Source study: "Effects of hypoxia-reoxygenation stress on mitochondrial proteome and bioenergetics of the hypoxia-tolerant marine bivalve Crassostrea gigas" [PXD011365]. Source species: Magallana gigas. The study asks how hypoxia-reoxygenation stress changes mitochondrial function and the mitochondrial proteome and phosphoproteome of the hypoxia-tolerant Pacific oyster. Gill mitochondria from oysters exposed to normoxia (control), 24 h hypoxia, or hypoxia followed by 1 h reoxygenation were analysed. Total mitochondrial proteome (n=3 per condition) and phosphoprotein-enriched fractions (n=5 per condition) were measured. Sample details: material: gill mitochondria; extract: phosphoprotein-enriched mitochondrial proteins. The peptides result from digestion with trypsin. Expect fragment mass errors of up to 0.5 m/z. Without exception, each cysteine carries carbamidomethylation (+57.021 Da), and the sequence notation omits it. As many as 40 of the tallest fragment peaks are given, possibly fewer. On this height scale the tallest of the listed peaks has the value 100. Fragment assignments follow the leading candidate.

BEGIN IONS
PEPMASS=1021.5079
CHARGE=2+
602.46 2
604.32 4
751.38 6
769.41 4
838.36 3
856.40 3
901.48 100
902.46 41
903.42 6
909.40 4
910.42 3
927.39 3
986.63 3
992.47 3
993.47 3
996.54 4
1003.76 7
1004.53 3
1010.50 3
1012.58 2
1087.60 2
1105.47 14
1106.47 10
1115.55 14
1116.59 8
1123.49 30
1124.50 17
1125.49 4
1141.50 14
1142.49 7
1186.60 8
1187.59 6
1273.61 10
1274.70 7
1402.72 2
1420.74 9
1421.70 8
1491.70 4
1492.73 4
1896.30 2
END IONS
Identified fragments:
mz,ion
602.46,y5
901.48,y8
1115.55,y10
1186.60,y11
1273.61,y12
1420.74,y13
1491.70,y14
769.41,b7
856.40,b8
927.39,b9
1141.50,b11
996.54,y9-18
1402.72,y13-18
604.32,b6-18
751.38,b7-18
838.36,b8-18
909.40,b9-18
1010.50,b10-18
1123.49,b11-18
1012.58,p-18^2
902.46,y8 isotope
1116.59,y10 isotope
1142.49,b11 isotope
1187.59,y11 isotope
1274.70,y12 isotope
1421.70,y13 isotope
1492.73,y14 isotope
Hits:
1. GYQTTAFSATLPSDQDIVK	0.99
Modified residues: none; Monoisotopic mass: 2041.0004 Da; Mass error: +0.4 ppm; Matched intensity: 80%; Backbone bonds with an ion: 7 of 18; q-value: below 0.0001; Residues the ladder does not order: G1-T5, T10-L11, P12-D14, Q15-K19